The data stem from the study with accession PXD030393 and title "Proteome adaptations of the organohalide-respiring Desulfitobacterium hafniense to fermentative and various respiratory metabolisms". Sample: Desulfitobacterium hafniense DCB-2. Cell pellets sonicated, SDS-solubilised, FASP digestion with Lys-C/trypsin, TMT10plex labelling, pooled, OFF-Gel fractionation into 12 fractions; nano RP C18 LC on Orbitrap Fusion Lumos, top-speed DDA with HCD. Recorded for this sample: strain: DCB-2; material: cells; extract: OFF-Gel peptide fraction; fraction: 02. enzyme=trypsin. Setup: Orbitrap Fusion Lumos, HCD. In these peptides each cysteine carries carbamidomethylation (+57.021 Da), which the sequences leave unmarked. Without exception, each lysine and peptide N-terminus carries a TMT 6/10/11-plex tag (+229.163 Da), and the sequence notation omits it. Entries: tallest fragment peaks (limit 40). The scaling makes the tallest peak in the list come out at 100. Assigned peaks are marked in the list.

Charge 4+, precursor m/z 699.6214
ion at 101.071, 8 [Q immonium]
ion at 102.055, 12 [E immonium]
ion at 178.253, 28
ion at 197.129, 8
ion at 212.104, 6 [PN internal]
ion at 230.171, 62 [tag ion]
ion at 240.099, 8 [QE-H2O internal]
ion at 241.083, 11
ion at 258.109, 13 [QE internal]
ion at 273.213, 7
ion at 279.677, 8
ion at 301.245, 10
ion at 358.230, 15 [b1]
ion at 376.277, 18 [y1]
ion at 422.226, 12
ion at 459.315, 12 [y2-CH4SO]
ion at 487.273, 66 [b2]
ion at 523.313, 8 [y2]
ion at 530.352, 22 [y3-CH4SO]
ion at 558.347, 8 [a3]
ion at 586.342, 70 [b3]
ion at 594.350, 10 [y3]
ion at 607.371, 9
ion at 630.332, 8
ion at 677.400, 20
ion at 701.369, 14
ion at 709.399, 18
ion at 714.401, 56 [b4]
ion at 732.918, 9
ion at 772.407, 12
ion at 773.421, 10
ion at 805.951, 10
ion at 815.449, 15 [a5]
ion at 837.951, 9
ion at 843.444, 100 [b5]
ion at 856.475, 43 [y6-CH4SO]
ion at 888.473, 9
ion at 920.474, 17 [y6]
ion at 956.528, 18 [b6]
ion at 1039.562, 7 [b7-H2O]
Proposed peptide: QEVQELTEQGM[Oxidation]KPNDAM[Oxidation]K, secure, 99%
PTMs: oxidation on M11 and oxidation on M17
Elemental formula: C109[13C]12H202N27[15N]3O40S2
Calculated monoisotopic mass: 2794.4450 Da
Error: +4.1 ppm
Matched intensity: 74%
Cleavages seen: 10 of 17
Protein match: Ribosomal RNA small subunit methyltransferase I (rsmI, B8FY28)
Protein positions: 241-258
Neutral mass: 2794.456 Da